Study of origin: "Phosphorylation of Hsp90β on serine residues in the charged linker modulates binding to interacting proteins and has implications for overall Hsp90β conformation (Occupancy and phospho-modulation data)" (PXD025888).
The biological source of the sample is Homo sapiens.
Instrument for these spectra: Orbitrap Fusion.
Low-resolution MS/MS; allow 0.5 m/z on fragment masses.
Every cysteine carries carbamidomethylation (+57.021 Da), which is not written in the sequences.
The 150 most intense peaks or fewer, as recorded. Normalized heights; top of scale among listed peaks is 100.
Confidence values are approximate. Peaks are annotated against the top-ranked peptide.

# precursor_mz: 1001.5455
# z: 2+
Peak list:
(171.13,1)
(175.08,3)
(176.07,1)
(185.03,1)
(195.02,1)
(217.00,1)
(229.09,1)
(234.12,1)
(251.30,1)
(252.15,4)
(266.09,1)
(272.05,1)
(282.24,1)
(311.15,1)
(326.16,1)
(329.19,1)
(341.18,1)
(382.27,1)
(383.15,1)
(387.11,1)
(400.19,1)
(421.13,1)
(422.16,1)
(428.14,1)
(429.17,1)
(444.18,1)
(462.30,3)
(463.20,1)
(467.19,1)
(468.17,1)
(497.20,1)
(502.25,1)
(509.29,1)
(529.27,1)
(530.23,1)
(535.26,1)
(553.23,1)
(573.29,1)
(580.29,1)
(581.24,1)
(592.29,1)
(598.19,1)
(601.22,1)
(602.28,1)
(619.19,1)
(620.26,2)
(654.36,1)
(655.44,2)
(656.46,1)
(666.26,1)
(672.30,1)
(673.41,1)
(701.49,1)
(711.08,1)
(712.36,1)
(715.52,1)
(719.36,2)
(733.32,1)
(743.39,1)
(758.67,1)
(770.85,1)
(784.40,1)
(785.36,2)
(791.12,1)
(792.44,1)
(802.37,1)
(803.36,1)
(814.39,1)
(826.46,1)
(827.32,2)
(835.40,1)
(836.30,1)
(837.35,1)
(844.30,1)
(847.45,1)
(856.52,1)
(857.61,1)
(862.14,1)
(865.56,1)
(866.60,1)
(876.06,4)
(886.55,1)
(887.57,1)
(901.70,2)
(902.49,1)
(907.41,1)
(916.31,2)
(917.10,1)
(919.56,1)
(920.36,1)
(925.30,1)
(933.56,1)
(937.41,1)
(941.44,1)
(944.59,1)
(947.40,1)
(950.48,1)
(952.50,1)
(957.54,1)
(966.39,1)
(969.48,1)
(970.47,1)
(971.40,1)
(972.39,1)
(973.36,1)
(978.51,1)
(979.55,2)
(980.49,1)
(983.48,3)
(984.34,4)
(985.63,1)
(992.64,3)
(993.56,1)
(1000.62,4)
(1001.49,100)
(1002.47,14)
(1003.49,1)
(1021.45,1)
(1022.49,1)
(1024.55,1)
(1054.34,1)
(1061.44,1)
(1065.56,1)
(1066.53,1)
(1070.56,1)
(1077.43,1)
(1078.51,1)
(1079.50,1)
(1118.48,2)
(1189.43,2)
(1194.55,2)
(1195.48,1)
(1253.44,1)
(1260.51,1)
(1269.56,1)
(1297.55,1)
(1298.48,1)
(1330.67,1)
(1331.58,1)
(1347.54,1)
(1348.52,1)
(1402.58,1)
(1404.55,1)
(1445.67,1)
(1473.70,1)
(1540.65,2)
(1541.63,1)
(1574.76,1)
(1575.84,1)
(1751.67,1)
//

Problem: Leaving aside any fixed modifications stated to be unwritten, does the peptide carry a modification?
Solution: Yes. To report: a heavy SILAC label on K8, a heavy SILAC label on K14 and a heavy SILAC label on K18.

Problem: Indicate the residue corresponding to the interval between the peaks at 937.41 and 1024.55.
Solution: The step is 87.14; serine (S) has residue mass 87.03 and matches it.

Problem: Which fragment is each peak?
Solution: 171.13 = b2, 234.12 = y2-H2O, 252.15 = y2, 272.05 = b3, 311.15 = b4-H2O, 329.19 = b4, 400.19 = a5, 428.14 = b5, 462.30 = y4, 463.20 = y4 M+1, 529.27 = a6, 580.29 = y5-H2O, 655.44 = y6, 656.46 = y6 M+1, 672.30 = b7, 792.44 = y7, 876.06 = b16 2+, 916.31 = y16 2+, 920.36 = b9-NH3, 937.41 = b9, 978.51 = y8, 992.64 = parent-H2O 2+, 1024.55 = b10, 1065.56 = y9, 1066.53 = y9 M+1, 1194.55 = y10, 1195.48 = y10 M+1, 1330.67 = y11, 1347.54 = b12, 1348.52 = b12 M+1, 1404.55 = b13, 1445.67 = y12, 1540.65 = b14, 1541.63 = b14 M+1, 1574.76 = y13, 1575.84 = y13 M+1

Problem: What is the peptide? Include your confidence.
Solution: GITGVEDK(+8)ESWHGK(+8)PLPK(+8) [secure]